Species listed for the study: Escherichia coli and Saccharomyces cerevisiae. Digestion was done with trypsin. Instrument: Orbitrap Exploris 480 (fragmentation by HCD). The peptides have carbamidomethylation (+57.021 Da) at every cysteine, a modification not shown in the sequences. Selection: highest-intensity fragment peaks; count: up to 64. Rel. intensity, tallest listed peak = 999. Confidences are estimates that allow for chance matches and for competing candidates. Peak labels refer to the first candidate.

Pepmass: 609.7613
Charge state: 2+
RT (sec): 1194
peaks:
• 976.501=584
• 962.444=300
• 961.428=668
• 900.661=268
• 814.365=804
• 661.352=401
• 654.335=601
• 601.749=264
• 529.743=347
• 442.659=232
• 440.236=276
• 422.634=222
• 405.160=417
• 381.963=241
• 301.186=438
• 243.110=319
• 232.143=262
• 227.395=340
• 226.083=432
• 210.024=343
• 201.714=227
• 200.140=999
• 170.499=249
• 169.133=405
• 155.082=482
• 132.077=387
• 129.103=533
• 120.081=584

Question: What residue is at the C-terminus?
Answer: Arginine, symbol R.

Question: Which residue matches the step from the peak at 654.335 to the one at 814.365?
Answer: The distance between the peaks is 160.030, which fits the residue mass of cysteine (C) with carbamidomethylation, 160.031.

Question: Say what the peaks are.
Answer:
| m/z | ion |
|---|---|
| 120.081 | immonium F |
| 232.143 | y2 |
| 405.160 | b3 |
| 440.236 | y4 |
| 529.743 | y9²⁺ |
| 654.335 | y6 |
| 814.365 | y7 |
| 961.428 | y8 |

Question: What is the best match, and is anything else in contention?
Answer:
1) CPFCDVAHGR (high, 99%)